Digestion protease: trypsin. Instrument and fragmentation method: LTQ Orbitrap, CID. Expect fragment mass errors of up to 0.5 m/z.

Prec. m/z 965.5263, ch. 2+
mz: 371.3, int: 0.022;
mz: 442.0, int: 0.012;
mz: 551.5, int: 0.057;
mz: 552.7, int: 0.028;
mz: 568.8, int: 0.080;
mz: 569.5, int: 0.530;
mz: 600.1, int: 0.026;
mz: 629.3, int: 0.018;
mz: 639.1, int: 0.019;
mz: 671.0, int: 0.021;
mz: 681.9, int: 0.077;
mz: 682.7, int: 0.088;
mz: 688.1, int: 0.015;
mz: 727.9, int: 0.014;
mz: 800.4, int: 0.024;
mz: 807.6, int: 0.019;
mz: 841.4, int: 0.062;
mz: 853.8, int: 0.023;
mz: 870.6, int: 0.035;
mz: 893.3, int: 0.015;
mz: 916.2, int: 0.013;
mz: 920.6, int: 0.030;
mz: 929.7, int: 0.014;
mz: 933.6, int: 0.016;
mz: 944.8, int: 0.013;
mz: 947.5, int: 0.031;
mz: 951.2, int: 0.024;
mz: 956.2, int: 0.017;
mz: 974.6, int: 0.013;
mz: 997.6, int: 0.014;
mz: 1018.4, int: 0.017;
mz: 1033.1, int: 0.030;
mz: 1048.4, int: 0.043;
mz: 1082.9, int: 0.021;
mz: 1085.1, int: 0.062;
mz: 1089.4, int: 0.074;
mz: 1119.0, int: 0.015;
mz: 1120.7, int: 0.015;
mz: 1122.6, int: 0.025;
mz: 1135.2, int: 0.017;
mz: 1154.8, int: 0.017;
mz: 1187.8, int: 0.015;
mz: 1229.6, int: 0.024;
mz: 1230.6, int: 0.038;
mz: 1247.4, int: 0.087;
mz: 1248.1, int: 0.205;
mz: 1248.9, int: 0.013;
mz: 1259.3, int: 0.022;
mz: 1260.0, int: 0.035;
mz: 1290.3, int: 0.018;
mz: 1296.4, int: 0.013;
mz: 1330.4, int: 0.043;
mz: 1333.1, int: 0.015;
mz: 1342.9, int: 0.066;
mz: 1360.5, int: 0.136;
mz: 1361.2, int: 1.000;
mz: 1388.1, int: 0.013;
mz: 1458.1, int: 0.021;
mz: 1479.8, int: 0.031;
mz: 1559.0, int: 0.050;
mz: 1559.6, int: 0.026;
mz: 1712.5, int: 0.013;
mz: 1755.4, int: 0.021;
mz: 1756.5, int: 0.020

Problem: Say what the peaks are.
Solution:
mz,ion
371.3,y3 +PVR
569.5,y5 +PT
682.7,y6 +I
1089.4,y9 +DEY
1330.4,y12 +AAV
600.1,b5
841.4,b8 +AAV
1361.2,b12
1559.6,b14 +PT
1230.6,b11-H2O

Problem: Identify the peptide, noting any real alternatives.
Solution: ILELMAAVDEYIPTPVR
Confidence: 99%

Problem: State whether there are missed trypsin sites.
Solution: None.